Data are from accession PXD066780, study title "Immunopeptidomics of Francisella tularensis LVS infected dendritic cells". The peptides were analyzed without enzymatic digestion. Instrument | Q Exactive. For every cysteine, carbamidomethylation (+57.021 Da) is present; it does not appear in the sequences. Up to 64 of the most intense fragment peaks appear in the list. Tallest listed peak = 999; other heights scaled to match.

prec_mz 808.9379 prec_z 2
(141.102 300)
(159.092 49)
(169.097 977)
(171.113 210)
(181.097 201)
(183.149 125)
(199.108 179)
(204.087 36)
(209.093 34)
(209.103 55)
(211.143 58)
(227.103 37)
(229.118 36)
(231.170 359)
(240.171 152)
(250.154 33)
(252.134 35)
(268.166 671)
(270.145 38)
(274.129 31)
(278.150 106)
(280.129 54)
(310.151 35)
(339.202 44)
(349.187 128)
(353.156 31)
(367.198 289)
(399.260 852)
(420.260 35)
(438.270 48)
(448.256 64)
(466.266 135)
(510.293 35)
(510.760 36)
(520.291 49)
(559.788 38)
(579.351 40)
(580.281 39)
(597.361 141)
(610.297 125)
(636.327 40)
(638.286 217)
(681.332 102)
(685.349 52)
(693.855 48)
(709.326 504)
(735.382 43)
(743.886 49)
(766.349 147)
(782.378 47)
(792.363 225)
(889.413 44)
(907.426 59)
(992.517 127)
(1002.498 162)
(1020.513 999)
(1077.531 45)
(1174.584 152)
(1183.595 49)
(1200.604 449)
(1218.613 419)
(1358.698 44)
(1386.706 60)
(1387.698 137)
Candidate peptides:
  GDLSQHATPLPTPAVL, 90%
PTMs: none
Molecular formula: C72H117N19O23
Calculated monoisotopic mass: 1615.8570 Da
Precursor mass error: +2.6 ppm
Explained intensity: 83%
Bond coverage: 6 of 15
Protein: Target of Myb1 membrane trafficking protein (Tom1, O88746)
Organism: Mus musculus
Precursor neutral mass: 1615.861 Da
Matched peaks:
141.10,internal-PA-CO
169.10,internal-PA
171.11,internal-AV
181.10,internal-TP-H2O
183.15,internal-PL-CO
199.11,internal-TP
209.10,internal-HA
211.14,internal-PL
229.12,internal-DL
231.17,y2
252.13,internal-ATP-H2O
268.17,internal-PAV
270.15,internal-ATP
310.15,internal-HAT
353.16,internal-SQH
367.20,internal-PTPA
399.26,y4
466.27,internal-PTPAV
510.76,b10++
579.35,y6-H2O
597.36,y6
610.30,a6
638.29,b6
681.33,a7
693.86,b14++
709.33,b7
792.36,b8-H2O
889.41,b9-H2O
907.43,b9
992.52,a10
1002.50,b10-H2O
1020.51,b10
1200.60,b12-H2O
1218.61,b12
1358.70,a14
1386.71,b14